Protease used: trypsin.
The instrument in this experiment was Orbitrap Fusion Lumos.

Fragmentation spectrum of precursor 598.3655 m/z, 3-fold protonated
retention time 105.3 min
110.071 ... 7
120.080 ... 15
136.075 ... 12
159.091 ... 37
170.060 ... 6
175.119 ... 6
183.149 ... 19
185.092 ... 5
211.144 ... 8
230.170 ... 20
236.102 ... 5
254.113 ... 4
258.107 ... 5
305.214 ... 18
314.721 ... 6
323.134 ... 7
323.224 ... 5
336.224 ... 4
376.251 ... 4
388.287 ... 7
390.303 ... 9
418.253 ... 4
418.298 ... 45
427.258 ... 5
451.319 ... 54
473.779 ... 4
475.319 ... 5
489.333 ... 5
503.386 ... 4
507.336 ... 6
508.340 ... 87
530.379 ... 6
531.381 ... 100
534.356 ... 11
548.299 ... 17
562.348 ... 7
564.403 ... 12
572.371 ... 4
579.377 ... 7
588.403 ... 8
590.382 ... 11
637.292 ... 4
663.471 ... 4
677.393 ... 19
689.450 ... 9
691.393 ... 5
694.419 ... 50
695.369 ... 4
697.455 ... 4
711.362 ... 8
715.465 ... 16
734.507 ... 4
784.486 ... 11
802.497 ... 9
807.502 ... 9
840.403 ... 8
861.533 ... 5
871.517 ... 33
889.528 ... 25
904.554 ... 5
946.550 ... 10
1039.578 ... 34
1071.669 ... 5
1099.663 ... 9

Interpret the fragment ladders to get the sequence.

The neutral mass is 1792.075 Da for the 3+ precursor at m/z 598.3655.

y ladder, starting at 19.018 for water plus a proton, read from the C-terminus:
y1 451.319: +432.301 = K(+304.21)
y2 508.340: +57.021 = G
y3 694.419: +186.079 = W
y4 807.502: +113.083 = L/I
y5 904.554: +97.052 = P
Delta (MH+ - last y): 888.53 = a gap of unknown composition

For the b series, read from the N-terminus and start from a proton (1.007):
b1 418.298: +417.291 = L/I with the terminal +304.21
b2 531.381: +113.083 = L/I
b4 715.465: +184.084 = a gap, perhaps P + S
b5 802.497: +87.032 = S
b6 889.528: +87.031 = S
b8 1099.663: +210.135 = a gap, perhaps L/I + P
(MH+ - H2O) less the final b ion: 675.41 = a gap of unknown composition

So far the sequence reads [+304.2071]-LL[184.084 Da]SSPLWGK[+304.2071], with masses in place of the unread parts. L stands for leucine or isoleucine, which have the same mass.

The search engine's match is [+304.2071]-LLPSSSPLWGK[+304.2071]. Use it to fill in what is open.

184.084 = PS (calculated 184.085)
The peptide's calculated mass is 1792.074 Da.

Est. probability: 0.99
Ion assignments: y1+ at 451.319, y2+ at 508.340, y3+ at 694.419, y4+ at 807.502, y5+ at 904.554, b1+ at 418.298, b2+ at 531.381, b4+ at 715.465, b5+ at 802.497, b6+ at 889.528, b8+ at 1099.663, y3-NH3+ at 677.393, b4-H2O+ at 697.455, b5-H2O+ at 784.486, b6-H2O+ at 871.517, a1+ at 390.303, a2+ at 503.386, a6+ at 861.533, a8+ at 1071.669, int. LP-CO at 183.149, int. PS at 185.092, int. LP at 211.144, immonium W at 159.091, tag ion at 305.214